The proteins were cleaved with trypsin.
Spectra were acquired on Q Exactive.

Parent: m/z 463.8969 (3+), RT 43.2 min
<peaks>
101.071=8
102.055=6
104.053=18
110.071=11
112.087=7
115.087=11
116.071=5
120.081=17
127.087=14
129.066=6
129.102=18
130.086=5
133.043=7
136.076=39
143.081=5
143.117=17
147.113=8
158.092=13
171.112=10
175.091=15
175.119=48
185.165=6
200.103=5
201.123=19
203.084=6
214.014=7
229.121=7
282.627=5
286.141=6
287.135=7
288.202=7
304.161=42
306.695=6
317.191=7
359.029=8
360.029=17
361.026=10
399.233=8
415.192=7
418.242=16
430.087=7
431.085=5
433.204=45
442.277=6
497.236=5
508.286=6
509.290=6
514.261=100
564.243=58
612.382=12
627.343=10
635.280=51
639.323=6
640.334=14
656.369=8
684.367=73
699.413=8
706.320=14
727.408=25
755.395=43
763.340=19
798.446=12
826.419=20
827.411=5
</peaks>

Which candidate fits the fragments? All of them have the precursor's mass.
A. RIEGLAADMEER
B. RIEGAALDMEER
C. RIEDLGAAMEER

Answer: C (RIEDLGAAMEER).

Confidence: near certain
Fragment assignments: 101.071 = GA-CO internal | 102.055 = imm(E) | 104.053 = imm(M) | 112.087 = imm(R-NH3) | 115.087 = AA-CO internal | 127.087 = b2-NH3++ | 129.066 = GA internal | 143.081 = AA internal | 143.117 = LG-CO internal | 158.092 = y1-NH3 | 171.112 = LG internal | 175.091 = AM-CO internal | 175.119 = y1 | 200.103 = GAA internal | 203.084 = AM internal | 282.627 = y4++ | 286.141 = DLG internal | 287.135 = y2-NH3 | 304.161 = y2 | 399.233 = b3 | 415.192 = y3-H2O | 433.204 = y3 | 497.236 = b4-NH3 | 514.261 = b4 | 564.243 = y4 | 627.343 = b5 | 635.280 = y5 | 656.369 = a6 | 684.367 = b6 | 706.320 = y6 | 763.340 = y7